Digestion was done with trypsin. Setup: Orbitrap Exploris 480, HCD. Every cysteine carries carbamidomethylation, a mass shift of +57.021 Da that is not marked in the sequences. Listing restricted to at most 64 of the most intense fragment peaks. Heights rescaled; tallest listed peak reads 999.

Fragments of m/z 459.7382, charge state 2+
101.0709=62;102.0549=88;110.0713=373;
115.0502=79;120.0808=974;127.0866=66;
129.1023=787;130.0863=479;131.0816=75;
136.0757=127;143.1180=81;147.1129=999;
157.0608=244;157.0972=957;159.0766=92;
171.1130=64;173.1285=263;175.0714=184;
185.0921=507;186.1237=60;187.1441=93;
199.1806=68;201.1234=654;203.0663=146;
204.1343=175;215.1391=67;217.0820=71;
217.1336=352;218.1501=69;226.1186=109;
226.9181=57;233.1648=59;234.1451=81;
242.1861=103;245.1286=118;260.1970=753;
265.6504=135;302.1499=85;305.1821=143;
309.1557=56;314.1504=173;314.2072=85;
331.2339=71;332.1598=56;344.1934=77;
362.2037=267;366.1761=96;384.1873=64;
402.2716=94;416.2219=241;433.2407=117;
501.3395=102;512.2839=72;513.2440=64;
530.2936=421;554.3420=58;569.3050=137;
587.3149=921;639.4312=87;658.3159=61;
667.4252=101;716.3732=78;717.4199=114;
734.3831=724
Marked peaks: 147.1129 y1 | 204.1343 y2 | 305.1821 y3 | 362.2037 y4 | 433.2407 y5 | 530.2936 y6 | 265.6504 y6^2 | 587.3149 y7 | 734.3831 y8 | 416.2219 y9^2 | 185.0921 b2 | 332.1598 b3 | 129.1023 y1-18 | 130.0863 y1-17 | 186.1237 y2-18 | 344.1934 y4-18 | 512.2839 y6-18 | 569.3050 y7-18 | 716.3732 y8-18 | 314.1504 b3-18 | 157.0972 a2 | 131.0816 int GT-28 | 159.0766 int GT | 217.1336 int PF-28 | 226.1186 int GPA | 245.1286 int PF | 302.1499 int PFG | 384.1873 int PAGTG | 120.0808 immonium F
Suggested sequence: SPFGPAGTGK
Confidence in the match: very strong, 99%
Chemical formula: C41H63N11O13; Mass error: +1.3 ppm; Explained intensity: 66%; Backbone bonds with an ion: 9 of 9; Measured neutral mass: 917.462 Da; Termini: one end was not made by the enzyme